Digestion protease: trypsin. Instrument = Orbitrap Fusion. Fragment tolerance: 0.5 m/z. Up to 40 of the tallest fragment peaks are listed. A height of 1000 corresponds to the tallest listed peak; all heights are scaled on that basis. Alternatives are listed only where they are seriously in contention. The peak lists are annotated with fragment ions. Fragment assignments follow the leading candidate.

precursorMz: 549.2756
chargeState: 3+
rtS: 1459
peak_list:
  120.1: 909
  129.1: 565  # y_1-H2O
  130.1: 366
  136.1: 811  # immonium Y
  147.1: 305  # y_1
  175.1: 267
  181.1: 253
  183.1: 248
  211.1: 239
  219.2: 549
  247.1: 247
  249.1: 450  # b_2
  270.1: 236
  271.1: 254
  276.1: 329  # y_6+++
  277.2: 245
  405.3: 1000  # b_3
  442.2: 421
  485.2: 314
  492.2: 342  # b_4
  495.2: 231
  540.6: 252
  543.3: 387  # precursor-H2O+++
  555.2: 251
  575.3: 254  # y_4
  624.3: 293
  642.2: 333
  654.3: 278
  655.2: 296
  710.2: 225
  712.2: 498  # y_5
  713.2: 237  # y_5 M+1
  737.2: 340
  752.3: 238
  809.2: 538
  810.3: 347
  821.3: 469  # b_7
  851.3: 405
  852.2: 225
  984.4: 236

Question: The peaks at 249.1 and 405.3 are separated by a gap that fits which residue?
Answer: The match is arginine (R): gap 156.2, residue mass 156.1.

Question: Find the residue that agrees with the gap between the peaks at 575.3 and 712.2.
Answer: Observed difference: 136.9. Matching residue: histidine (H). Residue mass: 137.1.

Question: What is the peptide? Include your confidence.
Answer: TM[Oxidation]RSSLELHQHYK (90%); or HPDHPAVQSALQAM[Oxidation]K (5%)

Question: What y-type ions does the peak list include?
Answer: y1, y4, y5 and y6.

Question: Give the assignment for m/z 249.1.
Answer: m/z 249.1 is labelled b_2, which refers to the first 2 residues (TM), charge 1+.

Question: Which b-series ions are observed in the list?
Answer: b2, b3, b4 and b7.

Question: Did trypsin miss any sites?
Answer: Missed after R3; count 1.